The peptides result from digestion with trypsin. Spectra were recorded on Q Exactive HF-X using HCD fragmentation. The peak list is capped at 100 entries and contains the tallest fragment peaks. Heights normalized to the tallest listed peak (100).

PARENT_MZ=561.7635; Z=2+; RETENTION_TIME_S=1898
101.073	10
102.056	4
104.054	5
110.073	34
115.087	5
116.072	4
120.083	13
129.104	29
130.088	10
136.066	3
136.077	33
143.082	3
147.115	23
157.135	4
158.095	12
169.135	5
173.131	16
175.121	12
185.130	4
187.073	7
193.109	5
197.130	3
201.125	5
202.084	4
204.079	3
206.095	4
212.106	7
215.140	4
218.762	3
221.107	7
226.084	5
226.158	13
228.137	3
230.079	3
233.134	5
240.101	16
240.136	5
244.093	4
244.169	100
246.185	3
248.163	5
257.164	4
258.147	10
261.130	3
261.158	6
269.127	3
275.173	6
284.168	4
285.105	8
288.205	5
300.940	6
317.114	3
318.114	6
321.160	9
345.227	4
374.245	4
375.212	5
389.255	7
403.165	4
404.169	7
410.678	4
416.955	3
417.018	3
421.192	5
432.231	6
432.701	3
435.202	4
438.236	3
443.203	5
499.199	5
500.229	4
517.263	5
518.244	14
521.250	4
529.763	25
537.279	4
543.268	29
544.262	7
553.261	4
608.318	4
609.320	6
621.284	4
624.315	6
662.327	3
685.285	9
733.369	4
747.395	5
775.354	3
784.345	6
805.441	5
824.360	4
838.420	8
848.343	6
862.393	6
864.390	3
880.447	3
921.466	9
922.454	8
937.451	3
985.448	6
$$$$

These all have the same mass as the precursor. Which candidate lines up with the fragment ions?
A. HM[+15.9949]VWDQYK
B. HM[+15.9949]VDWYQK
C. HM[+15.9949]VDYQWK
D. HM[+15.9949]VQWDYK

Option B, HM[+15.9949]VDWYQK.

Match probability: 0.99
Peak assignments:
y1	147.115
y2	275.173
y3	438.236
y4	624.315
y6	838.420
y7	985.448
b2	285.105
b4	499.199
b5	685.285
b6	848.343
y1-H2O	129.104
y1-NH3	130.088
y2-H2O	257.164
y2-NH3	258.147
b4-CH4SO	435.202
b5-CH4SO	621.284
b6-CH4SO	784.345
precursor-CH4SO++	529.763
immonium Q	101.073
immonium M	104.054
immonium H	110.073
immonium Y	136.077